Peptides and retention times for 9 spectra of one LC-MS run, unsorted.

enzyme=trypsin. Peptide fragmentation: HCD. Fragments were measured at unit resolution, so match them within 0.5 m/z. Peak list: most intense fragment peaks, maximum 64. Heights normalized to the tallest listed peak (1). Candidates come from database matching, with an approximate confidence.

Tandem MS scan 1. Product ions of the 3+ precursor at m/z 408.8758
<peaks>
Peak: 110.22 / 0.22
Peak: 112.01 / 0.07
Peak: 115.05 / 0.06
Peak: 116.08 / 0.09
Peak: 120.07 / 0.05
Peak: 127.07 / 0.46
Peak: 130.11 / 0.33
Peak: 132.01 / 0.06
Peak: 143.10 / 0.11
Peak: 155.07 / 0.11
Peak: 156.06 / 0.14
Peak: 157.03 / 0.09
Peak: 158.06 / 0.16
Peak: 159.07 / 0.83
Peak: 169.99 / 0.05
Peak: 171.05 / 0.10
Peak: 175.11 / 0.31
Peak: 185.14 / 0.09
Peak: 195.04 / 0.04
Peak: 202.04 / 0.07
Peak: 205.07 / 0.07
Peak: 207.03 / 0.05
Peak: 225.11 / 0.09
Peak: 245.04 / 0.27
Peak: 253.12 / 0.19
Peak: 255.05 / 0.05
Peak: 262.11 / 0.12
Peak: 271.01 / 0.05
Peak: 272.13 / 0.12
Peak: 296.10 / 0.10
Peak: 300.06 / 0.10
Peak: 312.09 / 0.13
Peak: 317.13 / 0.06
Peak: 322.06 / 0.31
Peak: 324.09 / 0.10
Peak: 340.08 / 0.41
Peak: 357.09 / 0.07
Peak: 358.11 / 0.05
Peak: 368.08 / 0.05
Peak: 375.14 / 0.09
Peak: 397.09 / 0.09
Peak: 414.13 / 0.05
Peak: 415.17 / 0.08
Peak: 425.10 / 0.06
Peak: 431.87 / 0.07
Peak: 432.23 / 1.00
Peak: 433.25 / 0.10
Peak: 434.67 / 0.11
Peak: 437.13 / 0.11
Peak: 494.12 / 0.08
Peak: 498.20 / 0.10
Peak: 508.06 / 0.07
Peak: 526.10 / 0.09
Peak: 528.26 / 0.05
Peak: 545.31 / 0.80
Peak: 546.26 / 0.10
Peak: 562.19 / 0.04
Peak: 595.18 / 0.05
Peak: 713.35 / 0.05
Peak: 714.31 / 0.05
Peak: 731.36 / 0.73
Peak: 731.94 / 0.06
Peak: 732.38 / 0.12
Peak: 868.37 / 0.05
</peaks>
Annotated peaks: y1 at 175.11, y2 at 262.11, y3 at 375.14, y4 at 432.23, y5 at 545.31, y6 at 731.36, y7 at 868.37, y7++ at 434.67, b2 at 155.07, b4 at 357.09, b5 at 494.12, b7++ at 397.09, y1-NH3 at 158.06, y4-H2O at 414.13, y4-NH3 at 415.17, y5-NH3 at 528.26, y6-H2O at 713.35, a2 at 127.07, imm W at 159.07, y4 13C at 433.25, y5 13C at 546.26
Possible peptides:
1) GPSDHWIGLSR (prob. 0.99)
RT: 41.8 min

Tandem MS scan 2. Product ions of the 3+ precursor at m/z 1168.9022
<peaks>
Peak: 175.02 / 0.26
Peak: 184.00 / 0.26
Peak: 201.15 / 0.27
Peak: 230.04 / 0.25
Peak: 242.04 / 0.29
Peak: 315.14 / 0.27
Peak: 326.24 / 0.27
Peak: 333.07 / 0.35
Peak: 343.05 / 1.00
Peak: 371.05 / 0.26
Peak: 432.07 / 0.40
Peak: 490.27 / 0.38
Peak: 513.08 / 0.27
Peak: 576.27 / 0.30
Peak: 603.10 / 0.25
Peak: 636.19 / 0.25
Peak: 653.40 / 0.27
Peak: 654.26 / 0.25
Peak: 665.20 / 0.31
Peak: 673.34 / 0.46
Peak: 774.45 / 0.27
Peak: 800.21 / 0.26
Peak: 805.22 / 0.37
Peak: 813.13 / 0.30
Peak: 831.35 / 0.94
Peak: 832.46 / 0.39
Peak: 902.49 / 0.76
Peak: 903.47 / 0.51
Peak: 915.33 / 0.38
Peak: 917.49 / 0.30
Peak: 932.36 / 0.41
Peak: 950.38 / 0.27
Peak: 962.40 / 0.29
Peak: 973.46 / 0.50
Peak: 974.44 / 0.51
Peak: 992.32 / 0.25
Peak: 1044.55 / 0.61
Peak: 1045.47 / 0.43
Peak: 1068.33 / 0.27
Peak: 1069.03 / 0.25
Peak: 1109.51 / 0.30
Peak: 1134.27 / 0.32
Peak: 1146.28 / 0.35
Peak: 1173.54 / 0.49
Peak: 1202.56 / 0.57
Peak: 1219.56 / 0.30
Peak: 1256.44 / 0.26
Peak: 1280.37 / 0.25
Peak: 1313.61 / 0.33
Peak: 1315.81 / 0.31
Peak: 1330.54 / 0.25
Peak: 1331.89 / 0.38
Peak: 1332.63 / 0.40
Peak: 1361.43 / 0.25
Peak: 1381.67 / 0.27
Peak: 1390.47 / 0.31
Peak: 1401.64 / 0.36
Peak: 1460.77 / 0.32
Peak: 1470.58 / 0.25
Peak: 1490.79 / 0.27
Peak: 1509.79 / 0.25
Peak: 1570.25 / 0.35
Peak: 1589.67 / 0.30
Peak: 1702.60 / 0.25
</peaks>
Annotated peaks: y1 at 175.02, y3 at 333.07, y4 at 432.07, y7 at 673.34, y8 at 774.45, y9 at 831.35, y10 at 902.49, y11 at 973.46, y12 at 1044.55, y13 at 1173.54, y15 at 1331.89, y16 at 1460.77, y17 at 1589.67, b2 at 230.04, b3 at 343.05, b4 at 490.27, b5 at 603.10, b10 at 1202.56, b11 at 1330.54, b12 at 1401.64, b15 at 1702.60, b13-H2O at 1470.58, a3 or y3-H2O at 315.14, y20-H2O++ or b17-NH3++ at 950.38, b11-NH3 or y15-H2O at 1313.61, y9 13C at 832.46, y10 13C at 903.47, y12 13C at 1045.47
Possible peptides:
1) NDLFLSEVFHQASVDVNEEGTEAAAGTGAIVTGR (prob. 0.99)
RT: 86.6 min

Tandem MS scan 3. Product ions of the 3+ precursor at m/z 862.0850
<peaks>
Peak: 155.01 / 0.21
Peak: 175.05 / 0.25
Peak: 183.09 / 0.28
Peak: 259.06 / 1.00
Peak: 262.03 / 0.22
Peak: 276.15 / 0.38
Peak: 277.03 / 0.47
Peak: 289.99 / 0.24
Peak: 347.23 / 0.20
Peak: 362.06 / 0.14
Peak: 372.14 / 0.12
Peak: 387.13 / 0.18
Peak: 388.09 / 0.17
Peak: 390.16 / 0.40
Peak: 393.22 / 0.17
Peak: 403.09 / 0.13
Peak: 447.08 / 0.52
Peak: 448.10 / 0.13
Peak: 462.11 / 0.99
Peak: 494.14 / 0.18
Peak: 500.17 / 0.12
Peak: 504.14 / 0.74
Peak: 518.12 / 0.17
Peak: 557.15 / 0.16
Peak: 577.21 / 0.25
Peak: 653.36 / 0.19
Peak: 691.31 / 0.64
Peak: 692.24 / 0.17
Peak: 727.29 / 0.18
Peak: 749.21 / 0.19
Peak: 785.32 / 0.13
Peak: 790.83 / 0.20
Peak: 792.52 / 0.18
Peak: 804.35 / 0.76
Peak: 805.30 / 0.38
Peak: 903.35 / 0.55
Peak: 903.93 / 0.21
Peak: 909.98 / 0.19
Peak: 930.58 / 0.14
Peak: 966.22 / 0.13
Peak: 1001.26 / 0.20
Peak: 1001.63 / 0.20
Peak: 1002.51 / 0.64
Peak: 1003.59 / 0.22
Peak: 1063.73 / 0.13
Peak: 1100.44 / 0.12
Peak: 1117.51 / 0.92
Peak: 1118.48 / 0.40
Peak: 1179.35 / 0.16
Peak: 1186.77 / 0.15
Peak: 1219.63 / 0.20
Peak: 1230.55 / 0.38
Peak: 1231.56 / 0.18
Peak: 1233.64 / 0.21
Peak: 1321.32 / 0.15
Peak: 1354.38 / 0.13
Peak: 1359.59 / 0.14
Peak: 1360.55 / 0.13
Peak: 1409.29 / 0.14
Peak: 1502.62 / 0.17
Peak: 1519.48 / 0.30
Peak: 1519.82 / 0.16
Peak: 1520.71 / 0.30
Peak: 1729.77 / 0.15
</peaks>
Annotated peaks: y1 at 175.05, y2 at 276.15, y4 at 462.11, y5 at 577.21, y6 at 691.31, y7 at 804.35, y8 at 903.35, y9 at 1002.51, y10 at 1117.51, y11 at 1230.55, y12 at 1359.59, y15 at 1729.77, b2 at 277.03, b3 at 390.16, b4 at 447.08, b5 at 504.14, y3-H2O at 387.13, y10-NH3 at 1100.44, y13-NH3 at 1502.62, b3-H2O at 372.14, a3 at 362.06, b2-H2O or y2-NH3 at 259.06, b4 13C at 448.10, y6 13C at 692.24, y7 13C at 805.30, y9 13C at 1003.59, y10 13C at 1118.48, y11 13C at 1231.56, y12 13C at 1360.55
Possible peptides:
1) (+42.01)-SFLGGFFGPIC(+57.02)EIDVVLNDGETR (prob. 0.99)
RT: 119.4 min

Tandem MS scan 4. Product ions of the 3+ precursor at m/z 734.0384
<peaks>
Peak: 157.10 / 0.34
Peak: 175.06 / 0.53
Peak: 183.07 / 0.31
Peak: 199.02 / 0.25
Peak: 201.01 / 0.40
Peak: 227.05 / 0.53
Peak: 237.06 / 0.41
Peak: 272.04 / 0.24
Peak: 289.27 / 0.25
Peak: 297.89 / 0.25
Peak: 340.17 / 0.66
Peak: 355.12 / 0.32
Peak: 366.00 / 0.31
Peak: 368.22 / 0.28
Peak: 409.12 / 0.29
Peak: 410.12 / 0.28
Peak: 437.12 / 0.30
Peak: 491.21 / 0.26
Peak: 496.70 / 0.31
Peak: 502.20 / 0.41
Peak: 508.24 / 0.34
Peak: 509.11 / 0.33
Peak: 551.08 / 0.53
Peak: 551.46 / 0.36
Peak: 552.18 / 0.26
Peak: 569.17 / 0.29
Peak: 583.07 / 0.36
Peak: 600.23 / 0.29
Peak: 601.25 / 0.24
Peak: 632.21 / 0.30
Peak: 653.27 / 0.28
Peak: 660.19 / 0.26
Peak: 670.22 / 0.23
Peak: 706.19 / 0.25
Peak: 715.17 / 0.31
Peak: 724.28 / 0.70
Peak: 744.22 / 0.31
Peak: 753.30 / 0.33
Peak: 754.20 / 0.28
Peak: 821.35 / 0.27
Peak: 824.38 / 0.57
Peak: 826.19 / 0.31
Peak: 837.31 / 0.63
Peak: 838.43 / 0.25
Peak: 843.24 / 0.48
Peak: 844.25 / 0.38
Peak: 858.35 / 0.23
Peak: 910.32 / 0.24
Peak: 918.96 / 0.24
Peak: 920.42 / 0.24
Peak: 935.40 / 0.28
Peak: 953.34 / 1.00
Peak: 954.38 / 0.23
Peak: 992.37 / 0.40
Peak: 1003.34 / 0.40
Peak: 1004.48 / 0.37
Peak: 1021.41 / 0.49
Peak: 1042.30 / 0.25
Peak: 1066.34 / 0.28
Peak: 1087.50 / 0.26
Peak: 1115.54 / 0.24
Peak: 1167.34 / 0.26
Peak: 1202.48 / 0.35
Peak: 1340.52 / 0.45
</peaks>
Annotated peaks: y1 at 175.06, y3 at 289.27, y7 at 753.30, y8 at 824.38, y9 at 953.34, y10 at 1066.34, b8 at 821.35, b9 at 920.42, b10 at 1021.41, b14++ at 724.28, y3-NH3 at 272.04, a2 or y1-H2O at 157.10, y9-H2O or y18-H2O++ at 935.40, y9 13C at 954.38
Possible peptides:
1) ALQDAGHQVTILEASDYVGGR (prob. 0.99)
RT: 57.1 min

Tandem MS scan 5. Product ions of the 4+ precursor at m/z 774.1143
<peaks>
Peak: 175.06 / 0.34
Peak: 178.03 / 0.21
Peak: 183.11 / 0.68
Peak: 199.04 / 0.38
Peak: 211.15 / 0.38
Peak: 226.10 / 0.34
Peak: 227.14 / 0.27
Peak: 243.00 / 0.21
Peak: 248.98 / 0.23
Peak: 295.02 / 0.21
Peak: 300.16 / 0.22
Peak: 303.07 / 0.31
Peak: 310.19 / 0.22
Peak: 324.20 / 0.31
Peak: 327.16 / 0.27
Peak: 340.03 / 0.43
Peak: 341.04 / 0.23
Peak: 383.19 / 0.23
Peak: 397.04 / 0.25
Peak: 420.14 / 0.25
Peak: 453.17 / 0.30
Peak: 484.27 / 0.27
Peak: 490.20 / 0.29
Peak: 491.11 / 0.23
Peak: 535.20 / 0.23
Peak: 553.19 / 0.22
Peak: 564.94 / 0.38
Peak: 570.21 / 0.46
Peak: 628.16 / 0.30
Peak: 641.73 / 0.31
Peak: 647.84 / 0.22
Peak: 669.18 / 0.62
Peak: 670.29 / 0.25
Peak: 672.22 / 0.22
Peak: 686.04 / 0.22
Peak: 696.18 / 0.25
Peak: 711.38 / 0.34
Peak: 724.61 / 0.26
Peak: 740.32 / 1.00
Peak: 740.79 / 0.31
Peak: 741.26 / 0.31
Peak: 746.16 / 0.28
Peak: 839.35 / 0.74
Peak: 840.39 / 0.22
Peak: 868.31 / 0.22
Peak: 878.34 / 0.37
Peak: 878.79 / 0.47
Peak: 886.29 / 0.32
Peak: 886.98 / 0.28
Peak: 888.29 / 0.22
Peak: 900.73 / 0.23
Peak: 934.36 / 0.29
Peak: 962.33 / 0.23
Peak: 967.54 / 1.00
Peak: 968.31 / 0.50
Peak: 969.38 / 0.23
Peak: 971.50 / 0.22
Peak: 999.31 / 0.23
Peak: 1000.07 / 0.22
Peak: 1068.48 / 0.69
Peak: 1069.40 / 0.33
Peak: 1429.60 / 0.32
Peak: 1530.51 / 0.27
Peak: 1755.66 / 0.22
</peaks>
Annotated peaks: y1 at 175.06, y4 at 570.21, y5 at 669.18, y6 at 740.32, y7 at 839.35, y7++ at 420.14, y9 at 967.54, y9++ at 484.27, y10 at 1068.48, y10++ at 535.20, y12++ at 672.22, y13 at 1429.60, y14 at 1530.51, y16 at 1755.66, y16++ at 878.79, b2 at 243.00, b3 at 340.03, b4 at 453.17, b6++ at 327.16, y4-NH3 at 553.19, y5 13C at 670.29, y7 13C at 840.39, y10 13C at 1069.40
Possible peptides:
1) (+42.01)-AEPLLSEYQHQPQTSNC(+57.02)TGAVAVHEER (prob. 0.99)
RT: 53.5 min

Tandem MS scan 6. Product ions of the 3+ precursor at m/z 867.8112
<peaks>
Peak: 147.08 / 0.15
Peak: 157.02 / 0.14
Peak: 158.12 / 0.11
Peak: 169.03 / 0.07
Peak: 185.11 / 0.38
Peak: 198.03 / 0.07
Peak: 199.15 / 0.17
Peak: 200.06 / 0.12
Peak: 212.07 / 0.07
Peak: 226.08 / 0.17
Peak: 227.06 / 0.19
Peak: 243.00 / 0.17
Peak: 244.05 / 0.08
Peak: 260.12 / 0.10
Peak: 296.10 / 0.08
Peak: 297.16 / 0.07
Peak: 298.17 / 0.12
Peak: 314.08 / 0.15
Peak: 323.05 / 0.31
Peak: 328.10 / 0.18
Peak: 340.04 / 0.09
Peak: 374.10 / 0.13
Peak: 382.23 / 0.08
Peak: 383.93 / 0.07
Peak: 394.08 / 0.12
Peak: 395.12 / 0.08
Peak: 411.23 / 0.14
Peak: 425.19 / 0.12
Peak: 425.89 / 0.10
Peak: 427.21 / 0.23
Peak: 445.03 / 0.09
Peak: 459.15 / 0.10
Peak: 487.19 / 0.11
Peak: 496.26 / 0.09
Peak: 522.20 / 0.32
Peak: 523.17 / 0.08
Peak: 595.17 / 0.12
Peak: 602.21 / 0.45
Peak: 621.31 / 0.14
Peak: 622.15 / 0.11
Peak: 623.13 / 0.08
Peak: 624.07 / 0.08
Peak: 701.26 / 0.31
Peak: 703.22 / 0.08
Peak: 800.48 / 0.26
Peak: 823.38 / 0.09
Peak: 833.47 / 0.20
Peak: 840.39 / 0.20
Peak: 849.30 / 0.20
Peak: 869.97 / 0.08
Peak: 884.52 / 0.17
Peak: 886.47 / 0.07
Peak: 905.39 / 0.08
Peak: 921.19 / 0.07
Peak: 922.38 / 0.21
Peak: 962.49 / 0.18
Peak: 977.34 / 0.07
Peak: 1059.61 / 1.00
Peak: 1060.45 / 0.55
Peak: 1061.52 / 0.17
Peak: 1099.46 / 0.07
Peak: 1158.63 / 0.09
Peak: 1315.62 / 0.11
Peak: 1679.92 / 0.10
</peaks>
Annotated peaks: y1 at 147.08, y2 at 260.12, y7 at 833.47, y8 at 962.49, y9 at 1059.61, y10 at 1158.63, y15 at 1679.92, y15++ at 840.39, b2 at 185.11, b3 at 298.17, b4 at 427.21, b6 at 595.17, b8++ at 411.23, b9 at 922.38, b13 at 1315.62, b9-NH3 at 905.39, a2 at 157.02, a5 at 496.26, y9 13C at 1060.45
Possible peptides:
1) ALLEPAPETPPQAQVPEFIDVVLK (prob. 0.99)
RT: 91.4 min

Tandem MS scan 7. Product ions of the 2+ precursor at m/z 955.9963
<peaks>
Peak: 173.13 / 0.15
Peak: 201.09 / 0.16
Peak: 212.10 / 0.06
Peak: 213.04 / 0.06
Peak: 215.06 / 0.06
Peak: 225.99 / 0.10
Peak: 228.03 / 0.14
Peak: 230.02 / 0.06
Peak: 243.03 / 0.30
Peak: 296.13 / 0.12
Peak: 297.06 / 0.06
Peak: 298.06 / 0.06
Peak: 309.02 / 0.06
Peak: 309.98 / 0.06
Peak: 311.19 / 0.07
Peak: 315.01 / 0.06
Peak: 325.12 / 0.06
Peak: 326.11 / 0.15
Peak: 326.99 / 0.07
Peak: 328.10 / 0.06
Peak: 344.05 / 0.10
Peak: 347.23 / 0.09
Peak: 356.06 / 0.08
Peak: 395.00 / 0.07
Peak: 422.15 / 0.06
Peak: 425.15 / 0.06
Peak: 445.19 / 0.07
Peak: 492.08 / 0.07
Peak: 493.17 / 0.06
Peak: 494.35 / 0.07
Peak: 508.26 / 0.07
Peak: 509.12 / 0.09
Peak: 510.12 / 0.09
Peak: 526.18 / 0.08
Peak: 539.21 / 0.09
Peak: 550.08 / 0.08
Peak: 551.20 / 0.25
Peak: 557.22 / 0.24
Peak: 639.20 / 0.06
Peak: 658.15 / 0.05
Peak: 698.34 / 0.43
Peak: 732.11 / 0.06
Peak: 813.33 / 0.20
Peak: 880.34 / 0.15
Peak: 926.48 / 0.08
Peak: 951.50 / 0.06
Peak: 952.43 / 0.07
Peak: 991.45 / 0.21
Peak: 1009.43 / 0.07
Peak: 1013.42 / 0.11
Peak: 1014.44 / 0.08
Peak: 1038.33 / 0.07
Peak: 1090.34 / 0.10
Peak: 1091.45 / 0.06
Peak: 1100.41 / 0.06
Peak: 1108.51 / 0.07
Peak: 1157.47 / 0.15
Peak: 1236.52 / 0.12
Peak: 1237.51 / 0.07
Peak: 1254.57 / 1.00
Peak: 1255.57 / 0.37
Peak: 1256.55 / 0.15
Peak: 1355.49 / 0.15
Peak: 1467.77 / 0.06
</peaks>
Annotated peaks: y3 at 347.23, y4 at 494.35, y5 at 551.20, y6 at 698.34, y7 at 813.33, y8 at 926.48, y9 at 1013.42, y10 at 1100.41, y11 at 1157.47, y12 at 1254.57, y13 at 1355.49, b2 at 201.09, y2-H2O at 228.03, y12-H2O at 1236.52, b3-H2O at 296.13, b5-NH3 at 539.21, b6-H2O at 639.20, b9-H2O at 880.34, a2 at 173.13, y9 13C at 1014.44, y12 13C at 1255.57
Possible peptides:
1) ISINQTPGSSLDFGFTVK (prob. 0.99)
RT: 71.0 min

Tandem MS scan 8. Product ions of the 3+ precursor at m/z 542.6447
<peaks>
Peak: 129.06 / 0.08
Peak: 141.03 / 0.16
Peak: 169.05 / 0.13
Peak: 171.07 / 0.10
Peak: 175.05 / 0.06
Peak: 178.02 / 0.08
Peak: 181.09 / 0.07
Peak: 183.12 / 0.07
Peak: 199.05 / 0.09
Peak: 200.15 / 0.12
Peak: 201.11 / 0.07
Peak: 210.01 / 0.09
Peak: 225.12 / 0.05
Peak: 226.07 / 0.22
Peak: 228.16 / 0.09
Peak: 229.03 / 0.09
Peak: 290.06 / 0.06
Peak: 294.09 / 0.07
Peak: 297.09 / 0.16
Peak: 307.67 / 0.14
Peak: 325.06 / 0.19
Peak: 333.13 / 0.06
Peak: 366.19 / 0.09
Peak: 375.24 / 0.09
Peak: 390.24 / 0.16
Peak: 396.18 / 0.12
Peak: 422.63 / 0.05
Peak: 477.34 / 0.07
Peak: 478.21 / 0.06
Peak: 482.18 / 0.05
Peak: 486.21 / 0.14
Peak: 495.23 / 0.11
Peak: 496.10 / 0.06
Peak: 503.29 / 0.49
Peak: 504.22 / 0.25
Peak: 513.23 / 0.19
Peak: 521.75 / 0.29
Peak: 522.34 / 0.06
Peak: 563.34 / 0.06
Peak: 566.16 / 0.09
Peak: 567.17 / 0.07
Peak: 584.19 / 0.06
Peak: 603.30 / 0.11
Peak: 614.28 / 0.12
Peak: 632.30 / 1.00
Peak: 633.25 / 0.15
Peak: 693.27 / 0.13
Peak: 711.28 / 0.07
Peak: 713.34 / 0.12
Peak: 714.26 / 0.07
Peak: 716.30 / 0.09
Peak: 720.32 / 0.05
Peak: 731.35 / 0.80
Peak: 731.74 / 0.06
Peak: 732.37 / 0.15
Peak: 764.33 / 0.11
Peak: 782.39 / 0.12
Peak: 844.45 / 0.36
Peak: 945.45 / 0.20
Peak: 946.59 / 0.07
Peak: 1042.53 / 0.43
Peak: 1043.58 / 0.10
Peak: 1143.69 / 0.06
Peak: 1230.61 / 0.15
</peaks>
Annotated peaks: y3 at 390.24, y4 at 503.29, y5 at 632.30, y6 at 731.35, y6++ at 366.19, y7 at 844.45, y7++ at 422.63, y8 at 945.45, y9 at 1042.53, y9++ at 521.75, y10 at 1143.69, y11 at 1230.61, b2 at 169.05, b3 at 297.09, b4 at 396.18, b6 at 584.19, b8 at 782.39, y1-H2O at 129.06, y4-NH3 at 486.21, y5-H2O at 614.28, y6-H2O at 713.34, y10-H2O++ at 563.34, y13-H2O++ at 720.32, b6-H2O at 566.16, b8-H2O at 764.33, a2 at 141.03, y5 13C at 633.25, y6-H2O 13C at 714.26, y8 13C at 946.59, y9 13C at 1043.58
Possible peptides:
1) APQVSTPTLVEISRK (prob. 0.99)
RT: 48.1 min

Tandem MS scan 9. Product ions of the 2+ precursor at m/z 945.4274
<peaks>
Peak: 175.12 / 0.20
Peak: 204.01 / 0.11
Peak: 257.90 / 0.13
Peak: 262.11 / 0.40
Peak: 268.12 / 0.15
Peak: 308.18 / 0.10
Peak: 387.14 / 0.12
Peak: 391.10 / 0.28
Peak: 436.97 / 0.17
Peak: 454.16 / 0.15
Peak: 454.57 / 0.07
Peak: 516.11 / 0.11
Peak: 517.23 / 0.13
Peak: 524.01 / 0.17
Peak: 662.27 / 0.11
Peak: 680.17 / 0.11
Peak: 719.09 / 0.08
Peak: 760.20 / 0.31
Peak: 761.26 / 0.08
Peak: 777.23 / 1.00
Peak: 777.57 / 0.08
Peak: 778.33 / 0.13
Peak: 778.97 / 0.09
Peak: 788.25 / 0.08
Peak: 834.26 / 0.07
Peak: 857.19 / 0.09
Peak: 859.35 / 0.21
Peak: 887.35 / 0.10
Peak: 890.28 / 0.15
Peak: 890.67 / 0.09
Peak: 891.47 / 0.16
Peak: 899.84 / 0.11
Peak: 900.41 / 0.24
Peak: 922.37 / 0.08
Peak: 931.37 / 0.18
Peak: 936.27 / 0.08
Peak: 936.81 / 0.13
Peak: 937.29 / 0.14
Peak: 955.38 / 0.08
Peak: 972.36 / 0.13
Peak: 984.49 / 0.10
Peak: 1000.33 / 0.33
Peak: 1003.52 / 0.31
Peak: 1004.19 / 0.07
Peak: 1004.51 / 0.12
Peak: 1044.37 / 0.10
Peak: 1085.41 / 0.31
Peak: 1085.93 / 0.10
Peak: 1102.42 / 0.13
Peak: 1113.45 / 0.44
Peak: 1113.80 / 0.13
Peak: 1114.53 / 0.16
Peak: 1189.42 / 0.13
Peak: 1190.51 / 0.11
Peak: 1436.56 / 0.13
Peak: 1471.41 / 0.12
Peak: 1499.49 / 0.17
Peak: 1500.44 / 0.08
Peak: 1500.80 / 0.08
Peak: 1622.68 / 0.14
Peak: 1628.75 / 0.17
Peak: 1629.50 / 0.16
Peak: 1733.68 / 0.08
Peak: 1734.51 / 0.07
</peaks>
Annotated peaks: y1 at 175.12, y2 at 262.11, y3 at 391.10, y5 at 680.17, y6 at 777.23, y7 at 890.28, y8 at 1003.52, y9 at 1102.42, y10 at 1189.42, y12 at 1436.56, y12++ at 719.09, y14 at 1622.68, b2 at 268.12, b4 at 454.16, b7 at 788.25, b8 at 887.35, b9 at 1000.33, b10 at 1113.45, b13 at 1499.49, b14 at 1628.75, y5-H2O at 662.27, b3-NH3 at 308.18, b4-NH3 at 436.97, b5-NH3 at 524.01, a8 at 859.35, a7 or y6-NH3 at 760.20, y9-NH3 or a10 at 1085.41, precursor-H2O++ at 936.27, y10 13C at 1190.51, b13 13C at 1500.44
Possible peptides:
1) (-17.03)-QRGESC(+57.02)SVLLPC(+57.02)EESR (prob. 0.99)
RT: 43.7 min